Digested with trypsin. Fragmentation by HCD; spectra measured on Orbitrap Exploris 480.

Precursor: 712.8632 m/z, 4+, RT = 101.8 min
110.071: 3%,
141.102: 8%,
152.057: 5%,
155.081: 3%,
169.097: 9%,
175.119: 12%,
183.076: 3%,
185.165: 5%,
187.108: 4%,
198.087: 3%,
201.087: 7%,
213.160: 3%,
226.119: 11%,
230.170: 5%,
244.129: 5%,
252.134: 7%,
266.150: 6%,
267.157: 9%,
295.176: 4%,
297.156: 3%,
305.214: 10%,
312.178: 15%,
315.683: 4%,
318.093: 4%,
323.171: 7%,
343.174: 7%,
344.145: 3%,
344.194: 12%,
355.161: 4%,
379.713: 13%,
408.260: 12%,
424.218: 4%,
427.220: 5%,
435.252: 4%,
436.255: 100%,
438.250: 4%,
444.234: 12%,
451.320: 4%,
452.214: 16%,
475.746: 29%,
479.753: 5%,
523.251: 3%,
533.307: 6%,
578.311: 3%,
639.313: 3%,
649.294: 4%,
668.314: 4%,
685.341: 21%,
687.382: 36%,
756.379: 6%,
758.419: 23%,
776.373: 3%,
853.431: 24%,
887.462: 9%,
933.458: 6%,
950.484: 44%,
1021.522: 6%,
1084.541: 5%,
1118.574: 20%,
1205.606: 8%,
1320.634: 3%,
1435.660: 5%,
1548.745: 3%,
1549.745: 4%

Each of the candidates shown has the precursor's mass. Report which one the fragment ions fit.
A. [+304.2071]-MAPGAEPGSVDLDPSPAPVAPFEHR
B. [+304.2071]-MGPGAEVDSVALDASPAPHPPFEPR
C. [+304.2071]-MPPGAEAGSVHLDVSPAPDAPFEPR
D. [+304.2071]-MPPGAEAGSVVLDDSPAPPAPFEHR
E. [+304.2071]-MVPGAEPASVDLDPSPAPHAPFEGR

Option: D; peptide: [+304.2071]-MPPGAEAGSVVLDDSPAPPAPFEHR. The b and y ions that match come to 6 for A, 3 for B, 7 for C, 20 for D and 2 for E.

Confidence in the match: 99%
Fragment annotation:
110.071  H immonium
141.102  internal-PA-CO
155.081  internal-PG
169.097  internal-PA
175.119  y1
183.076  internal-AE-H2O
185.165  internal-VL-CO
187.108  internal-SV
201.087  internal-AE
213.160  internal-VL
226.119  internal-PGA
244.129  internal-GSV
252.134  internal-PPG
266.150  internal-PAP
305.214  whole tag
312.178  y2
318.093  internal-DDS
323.171  internal-PPGA
343.174  y5²⁺
344.145  internal-LDD
355.161  internal-PGAE
408.260  a1
427.220  y7²⁺
436.255  b1
452.214  internal-PPGAE
475.746  y8²⁺
523.251  internal-PPGAEA
533.307  b2
639.313  internal-PPAPFE
668.314  y5-NH3
685.341  y5
687.382  b4
756.379  y6
758.419  b5
853.431  y7
887.462  b6
933.458  y8-NH3
950.484  y8
1021.522  y9
1084.541  b9-H2O
1118.574  y10
1205.606  y11
1320.634  y12
1435.660  y13
1548.745  y14
1549.745  y14 13C